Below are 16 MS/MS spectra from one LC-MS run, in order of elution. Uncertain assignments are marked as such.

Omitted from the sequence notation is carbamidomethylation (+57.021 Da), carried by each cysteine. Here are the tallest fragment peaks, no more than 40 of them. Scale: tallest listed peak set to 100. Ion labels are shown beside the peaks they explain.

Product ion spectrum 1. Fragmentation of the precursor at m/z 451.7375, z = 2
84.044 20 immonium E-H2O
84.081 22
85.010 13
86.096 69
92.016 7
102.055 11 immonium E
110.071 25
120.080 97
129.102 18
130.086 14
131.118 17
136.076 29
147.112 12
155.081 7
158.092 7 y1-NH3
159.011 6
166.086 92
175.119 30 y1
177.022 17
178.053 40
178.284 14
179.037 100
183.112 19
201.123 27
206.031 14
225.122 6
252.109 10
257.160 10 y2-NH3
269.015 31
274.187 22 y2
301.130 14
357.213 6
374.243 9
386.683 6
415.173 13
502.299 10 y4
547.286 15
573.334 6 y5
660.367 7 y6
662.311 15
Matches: {"QNSAEVVR": 0.90}
Mods: none | Elemental formula: C36H63N13O14 | Theoretical neutral mass: 901.4617 Da | Protein's organism: Homo sapiens | Neutral mass: 901.460 Da

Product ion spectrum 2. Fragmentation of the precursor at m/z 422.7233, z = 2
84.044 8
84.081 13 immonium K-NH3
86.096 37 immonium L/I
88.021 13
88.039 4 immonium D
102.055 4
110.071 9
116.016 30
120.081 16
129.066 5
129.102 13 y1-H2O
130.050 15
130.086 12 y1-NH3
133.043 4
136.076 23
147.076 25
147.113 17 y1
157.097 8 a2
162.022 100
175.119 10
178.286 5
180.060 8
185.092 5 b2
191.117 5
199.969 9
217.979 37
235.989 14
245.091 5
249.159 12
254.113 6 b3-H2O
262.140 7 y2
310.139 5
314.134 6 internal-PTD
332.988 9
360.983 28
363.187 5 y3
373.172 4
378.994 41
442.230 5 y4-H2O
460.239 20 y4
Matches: {"PSSIPTDK": 0.99}
Mods: none | Elemental formula: C36H61N9O14 | Theoretical neutral mass: 843.4338 Da | Protein's organism: Homo sapiens | Neutral mass: 843.432 Da

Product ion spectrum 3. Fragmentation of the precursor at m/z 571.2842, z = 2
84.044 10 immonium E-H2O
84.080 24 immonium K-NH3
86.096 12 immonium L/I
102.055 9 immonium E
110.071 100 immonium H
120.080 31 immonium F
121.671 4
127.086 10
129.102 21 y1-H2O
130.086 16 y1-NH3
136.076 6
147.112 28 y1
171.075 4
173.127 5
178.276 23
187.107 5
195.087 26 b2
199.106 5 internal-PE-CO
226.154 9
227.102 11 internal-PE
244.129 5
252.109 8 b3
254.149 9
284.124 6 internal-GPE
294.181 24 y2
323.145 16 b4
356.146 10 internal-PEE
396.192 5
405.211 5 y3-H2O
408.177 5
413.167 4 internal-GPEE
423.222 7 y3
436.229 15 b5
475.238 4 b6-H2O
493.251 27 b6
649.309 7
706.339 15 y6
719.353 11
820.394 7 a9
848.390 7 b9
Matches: {"HGGALGPEEFK": 0.99}
Mods: none | Elemental formula: C51H76N14O16 | Theoretical neutral mass: 1140.5564 Da | Protein's organism: Homo sapiens | Neutral mass: 1140.554 Da

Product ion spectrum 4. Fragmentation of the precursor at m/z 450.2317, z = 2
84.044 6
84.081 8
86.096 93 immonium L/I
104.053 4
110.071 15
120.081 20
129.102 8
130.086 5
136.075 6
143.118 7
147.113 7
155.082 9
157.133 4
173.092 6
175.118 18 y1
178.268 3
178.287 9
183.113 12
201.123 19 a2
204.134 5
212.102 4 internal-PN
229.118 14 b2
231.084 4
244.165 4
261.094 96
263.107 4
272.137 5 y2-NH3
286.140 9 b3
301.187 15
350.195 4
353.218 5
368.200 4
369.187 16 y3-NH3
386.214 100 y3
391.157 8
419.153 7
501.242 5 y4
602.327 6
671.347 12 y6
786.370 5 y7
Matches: {"LDGLDPNR": 0.99}
Mods: none | Elemental formula: C37H62N12O14 | Theoretical neutral mass: 898.4508 Da | Protein's organism: Homo sapiens | Neutral mass: 898.449 Da

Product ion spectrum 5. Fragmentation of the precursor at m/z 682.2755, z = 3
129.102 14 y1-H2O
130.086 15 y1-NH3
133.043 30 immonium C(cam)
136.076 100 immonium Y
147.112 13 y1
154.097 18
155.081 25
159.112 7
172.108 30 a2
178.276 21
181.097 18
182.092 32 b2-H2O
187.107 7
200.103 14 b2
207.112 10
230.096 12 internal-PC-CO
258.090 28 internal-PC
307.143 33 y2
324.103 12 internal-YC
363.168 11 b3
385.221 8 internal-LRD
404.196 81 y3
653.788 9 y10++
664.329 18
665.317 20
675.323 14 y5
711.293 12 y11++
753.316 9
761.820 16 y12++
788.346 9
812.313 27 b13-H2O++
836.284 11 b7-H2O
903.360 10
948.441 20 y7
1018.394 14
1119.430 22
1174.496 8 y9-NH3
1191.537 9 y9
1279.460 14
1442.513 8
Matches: {"QAYCTDDNECLRDPCK": 0.99}
Mods: only the fixed ones | Elemental formula: C80H125N25O32S3 | Theoretical neutral mass: 2043.8085 Da | Protein's organism: Homo sapiens | Neutral mass: 2043.805 Da

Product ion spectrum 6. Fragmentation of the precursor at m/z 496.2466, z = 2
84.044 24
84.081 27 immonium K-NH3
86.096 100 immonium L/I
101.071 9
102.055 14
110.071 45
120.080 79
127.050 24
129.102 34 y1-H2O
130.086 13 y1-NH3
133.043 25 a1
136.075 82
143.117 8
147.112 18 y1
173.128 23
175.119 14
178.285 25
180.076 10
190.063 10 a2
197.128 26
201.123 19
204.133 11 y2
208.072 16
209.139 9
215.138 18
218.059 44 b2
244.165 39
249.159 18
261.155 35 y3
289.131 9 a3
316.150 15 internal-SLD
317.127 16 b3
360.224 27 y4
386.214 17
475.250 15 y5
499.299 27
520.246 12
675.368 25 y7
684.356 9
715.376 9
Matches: {"CGVSLDVGGK": 0.99}
Mods: only the fixed ones | Elemental formula: C40H70N12O15S | Theoretical neutral mass: 990.4804 Da | Protein's organism: Homo sapiens | Neutral mass: 990.479 Da

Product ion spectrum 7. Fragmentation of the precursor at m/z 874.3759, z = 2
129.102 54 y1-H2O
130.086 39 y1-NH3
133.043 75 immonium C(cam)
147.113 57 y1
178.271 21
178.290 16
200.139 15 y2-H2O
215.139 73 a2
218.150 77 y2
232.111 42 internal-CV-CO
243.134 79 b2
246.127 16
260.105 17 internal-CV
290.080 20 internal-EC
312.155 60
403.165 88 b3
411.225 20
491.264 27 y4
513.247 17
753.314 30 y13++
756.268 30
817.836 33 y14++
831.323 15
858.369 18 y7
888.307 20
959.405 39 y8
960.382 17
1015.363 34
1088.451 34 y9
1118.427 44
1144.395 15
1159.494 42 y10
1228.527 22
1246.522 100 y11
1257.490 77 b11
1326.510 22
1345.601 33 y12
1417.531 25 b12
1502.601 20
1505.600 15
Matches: {"IECVSAETTEDCIAK with a sodium ion in place of a proton (+21.982 Da); the site is not settled": 0.90}
Protein's organism: Homo sapiens | Neutral mass: 1746.737 Da

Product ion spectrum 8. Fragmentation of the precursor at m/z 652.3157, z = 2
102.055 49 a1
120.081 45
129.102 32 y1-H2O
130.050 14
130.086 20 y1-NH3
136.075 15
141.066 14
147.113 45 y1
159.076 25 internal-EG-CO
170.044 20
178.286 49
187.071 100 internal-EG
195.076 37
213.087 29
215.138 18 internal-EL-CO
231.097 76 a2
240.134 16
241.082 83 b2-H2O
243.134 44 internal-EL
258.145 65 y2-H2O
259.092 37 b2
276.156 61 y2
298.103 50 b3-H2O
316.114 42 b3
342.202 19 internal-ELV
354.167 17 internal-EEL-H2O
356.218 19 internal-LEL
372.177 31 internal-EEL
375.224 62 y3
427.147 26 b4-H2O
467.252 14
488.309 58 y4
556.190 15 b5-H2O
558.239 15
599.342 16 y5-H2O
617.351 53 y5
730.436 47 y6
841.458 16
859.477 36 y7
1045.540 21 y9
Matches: {"EEGEELELVEK": 0.99}
Mods: none | Elemental formula: C55H90N12O24 | Theoretical neutral mass: 1302.6191 Da | Protein's organism: Homo sapiens | Neutral mass: 1302.617 Da

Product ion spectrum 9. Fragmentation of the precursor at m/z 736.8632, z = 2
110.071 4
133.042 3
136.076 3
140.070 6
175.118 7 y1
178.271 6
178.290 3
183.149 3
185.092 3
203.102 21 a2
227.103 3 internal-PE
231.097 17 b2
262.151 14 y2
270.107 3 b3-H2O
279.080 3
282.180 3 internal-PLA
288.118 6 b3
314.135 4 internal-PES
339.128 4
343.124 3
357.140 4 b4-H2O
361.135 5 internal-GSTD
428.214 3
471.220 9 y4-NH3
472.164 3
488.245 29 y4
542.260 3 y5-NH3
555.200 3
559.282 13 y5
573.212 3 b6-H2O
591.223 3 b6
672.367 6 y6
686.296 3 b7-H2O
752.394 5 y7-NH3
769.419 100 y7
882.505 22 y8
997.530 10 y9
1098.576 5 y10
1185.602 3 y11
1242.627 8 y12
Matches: {"TEGSTDLPLAPESR": 0.99}
Mods: none | Elemental formula: C61H101N17O25 | Theoretical neutral mass: 1471.7155 Da | Protein's organism: Homo sapiens | Neutral mass: 1471.712 Da

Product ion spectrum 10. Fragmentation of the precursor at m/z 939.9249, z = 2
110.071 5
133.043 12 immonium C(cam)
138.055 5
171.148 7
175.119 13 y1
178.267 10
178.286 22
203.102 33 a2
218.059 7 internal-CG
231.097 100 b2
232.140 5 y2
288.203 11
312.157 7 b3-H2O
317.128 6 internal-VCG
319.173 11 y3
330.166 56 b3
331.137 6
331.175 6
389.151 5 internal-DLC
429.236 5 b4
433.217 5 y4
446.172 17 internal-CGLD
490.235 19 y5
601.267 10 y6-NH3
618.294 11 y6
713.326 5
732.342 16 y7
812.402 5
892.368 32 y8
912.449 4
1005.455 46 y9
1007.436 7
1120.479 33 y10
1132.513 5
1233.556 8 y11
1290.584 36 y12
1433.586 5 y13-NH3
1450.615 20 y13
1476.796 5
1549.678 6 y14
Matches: {"TEVVCGLDLCNQGNSGR": 0.99}
Mods: only the fixed ones | Elemental formula: C73H123N25O29S2 | Theoretical neutral mass: 1877.8360 Da | Protein's organism: Homo sapiens | Neutral mass: 1877.835 Da

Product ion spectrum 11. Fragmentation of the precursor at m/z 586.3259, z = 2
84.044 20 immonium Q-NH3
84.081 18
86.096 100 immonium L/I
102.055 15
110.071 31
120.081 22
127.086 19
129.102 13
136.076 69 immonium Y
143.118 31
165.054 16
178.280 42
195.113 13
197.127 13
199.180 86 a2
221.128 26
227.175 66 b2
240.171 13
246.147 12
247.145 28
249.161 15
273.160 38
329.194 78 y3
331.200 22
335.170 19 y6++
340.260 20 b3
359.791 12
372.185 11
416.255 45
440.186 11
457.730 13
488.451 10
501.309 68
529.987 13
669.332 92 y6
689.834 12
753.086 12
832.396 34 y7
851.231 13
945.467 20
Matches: {"LLLYPQDGPR": 0.65, "something unlisted": 0.35}
Neutral mass: 1170.637 Da

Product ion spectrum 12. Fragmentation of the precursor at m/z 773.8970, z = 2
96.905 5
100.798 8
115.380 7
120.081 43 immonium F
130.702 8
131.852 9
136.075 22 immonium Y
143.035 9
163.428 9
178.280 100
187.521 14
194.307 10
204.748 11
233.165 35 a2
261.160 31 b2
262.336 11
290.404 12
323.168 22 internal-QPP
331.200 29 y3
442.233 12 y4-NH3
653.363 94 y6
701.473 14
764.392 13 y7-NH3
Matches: {"FLLYNDQPPQPSK": 0.80, "something unlisted": 0.20}
Neutral mass: 1545.779 Da

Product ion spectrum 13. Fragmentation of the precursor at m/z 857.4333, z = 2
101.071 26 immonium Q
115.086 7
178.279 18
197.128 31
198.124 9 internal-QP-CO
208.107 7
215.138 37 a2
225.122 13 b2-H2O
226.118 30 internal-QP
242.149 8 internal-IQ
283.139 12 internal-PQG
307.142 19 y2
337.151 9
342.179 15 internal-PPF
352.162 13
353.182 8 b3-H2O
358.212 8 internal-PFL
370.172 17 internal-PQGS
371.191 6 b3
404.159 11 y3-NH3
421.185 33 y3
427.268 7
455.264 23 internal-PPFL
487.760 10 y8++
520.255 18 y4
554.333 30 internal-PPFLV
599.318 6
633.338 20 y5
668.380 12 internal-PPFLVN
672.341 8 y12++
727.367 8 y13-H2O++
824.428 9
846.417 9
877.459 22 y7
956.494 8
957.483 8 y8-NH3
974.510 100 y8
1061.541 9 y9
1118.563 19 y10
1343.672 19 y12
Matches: {"EIQPQGSPPFLVNCK": 0.99}
Mods: only the fixed ones | Elemental formula: C76H120N20O23S | Theoretical neutral mass: 1712.8556 Da | Protein's organism: Homo sapiens | Neutral mass: 1712.852 Da

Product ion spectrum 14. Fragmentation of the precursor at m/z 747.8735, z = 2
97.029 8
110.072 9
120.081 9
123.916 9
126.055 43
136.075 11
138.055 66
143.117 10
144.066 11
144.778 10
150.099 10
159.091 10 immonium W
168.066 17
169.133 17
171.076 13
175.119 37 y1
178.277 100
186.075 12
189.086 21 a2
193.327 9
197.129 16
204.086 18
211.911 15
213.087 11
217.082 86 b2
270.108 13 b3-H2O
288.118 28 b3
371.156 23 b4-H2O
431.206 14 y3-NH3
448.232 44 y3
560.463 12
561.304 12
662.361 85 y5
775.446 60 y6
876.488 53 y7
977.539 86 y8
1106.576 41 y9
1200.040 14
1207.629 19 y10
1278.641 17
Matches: {"TDATETTITISWR": 0.99}
Mods: none | Elemental formula: C64H103N17O24 | Theoretical neutral mass: 1493.7362 Da | Protein's organism: Homo sapiens | Neutral mass: 1493.732 Da

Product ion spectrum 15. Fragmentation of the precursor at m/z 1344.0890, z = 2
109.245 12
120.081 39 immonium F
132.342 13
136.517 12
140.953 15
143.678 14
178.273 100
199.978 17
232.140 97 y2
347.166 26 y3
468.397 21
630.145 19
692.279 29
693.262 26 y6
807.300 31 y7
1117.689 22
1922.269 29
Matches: {"FLNSFEELQAEECGILNGCEN[Deamidated]GR": 0.60, "something unlisted": 0.40}
Neutral mass: 2686.163 Da

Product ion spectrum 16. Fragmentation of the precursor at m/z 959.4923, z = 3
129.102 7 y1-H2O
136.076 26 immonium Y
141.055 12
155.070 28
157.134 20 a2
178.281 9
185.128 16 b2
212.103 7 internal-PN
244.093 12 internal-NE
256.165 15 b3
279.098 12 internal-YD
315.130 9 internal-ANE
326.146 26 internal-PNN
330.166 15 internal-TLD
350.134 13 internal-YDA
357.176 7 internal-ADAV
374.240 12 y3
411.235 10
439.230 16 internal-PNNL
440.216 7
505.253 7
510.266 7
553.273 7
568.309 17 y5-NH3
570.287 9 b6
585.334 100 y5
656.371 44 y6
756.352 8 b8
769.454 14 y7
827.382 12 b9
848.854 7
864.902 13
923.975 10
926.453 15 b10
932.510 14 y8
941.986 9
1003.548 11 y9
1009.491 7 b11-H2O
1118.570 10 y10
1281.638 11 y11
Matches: {"AIAANEADAVTLDAGLVYDAYLAPNNLK": 0.99}
Mods: none | Elemental formula: C128H202N32O43 | Theoretical neutral mass: 2875.4604 Da | Protein's organism: Homo sapiens | Neutral mass: 2875.455 Da

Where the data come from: Origin (species): Homo sapiens. Digestion protease: trypsin. Spectra were acquired by HCD fragmentation; the instrument was Thermo Orbitrap Fusion Lumos Tribrid.